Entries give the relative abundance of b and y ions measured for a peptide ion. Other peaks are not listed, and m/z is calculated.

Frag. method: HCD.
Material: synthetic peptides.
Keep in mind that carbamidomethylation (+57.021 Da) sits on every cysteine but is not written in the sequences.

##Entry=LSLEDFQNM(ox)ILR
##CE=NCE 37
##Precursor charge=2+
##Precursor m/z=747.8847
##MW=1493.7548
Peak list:
[175.119,73] (y1)
[201.123,100] (b2)
[288.203,41] (y2)
[314.207,4] (b3)
[401.287,31] (y3)
[443.250,3] (b4)
[469.250,3] (y7^2)
[548.323,15] (y4)
[558.277,4] (b5)
[662.365,44] (y5)
[790.424,38] (y6)
[937.492,38] (y7)
[1052.519,49] (y8)
[1181.562,38] (y9)
[1294.646,7] (y10)
[1381.678,9] (y11)

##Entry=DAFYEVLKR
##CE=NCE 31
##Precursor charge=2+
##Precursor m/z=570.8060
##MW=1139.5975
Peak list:
[175.119,18] (y1)
[187.071,24] (b2)
[303.214,11] (y2)
[322.708,2] (y5^2)
[334.140,33] (b3)
[404.240,24] (y6^2)
[416.298,20] (y3)
[477.774,51] (y7^2)
[497.203,4] (b4)
[513.293,15] (y8^2)
[515.366,42] (y4)
[626.246,5] (b5)
[644.409,84] (y5)
[725.314,2] (b6)
[807.472,100] (y6)
[838.398,1] (b7)
[954.541,27] (y7)

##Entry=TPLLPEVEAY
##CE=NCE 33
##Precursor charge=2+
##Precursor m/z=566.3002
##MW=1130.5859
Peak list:
[182.081,100] (y1)
[199.108,4] (b2)
[253.118,31] (y2)
[312.192,24] (b3)
[425.276,27] (b4)
[522.329,3] (b5)
[651.371,31] (b6)
[707.325,2] (y6)
[750.440,23] (b7)
[879.482,24] (b8)
[950.519,7] (b9)

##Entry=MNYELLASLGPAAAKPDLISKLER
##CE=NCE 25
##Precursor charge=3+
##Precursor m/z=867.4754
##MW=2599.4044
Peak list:
[175.119,3] (y1)
[246.091,38] (b2)
[304.162,1] (y2)
[409.154,18] (b3)
[535.814,5] (y9^2)
[538.197,20] (b4)
[599.861,4] (y10^2)
[632.373,2] (y5)
[635.380,4] (y11^2)
[651.281,20] (b5)
[670.898,3] (y12^2)
[745.457,1] (y6)
[754.943,25] (y14^2)
[764.365,12] (b6)
[783.454,85] (y15^2)
[835.402,11] (b7)
[839.996,33] (y16^2)
[858.541,2] (y7)
[883.512,72] (y17^2)
[919.031,100] (y18^2)
[922.434,4] (b8)
[975.573,73] (y19^2)
[1032.115,35] (y20^2)
[1035.518,2] (b9)
[1070.620,14] (y9)
[1092.539,2] (b10)
[1096.636,21] (y21^2)
[1178.168,19] (y22^2)
[1198.715,2] (y10)
[1235.189,4] (y23^2)
[1269.753,2] (y11)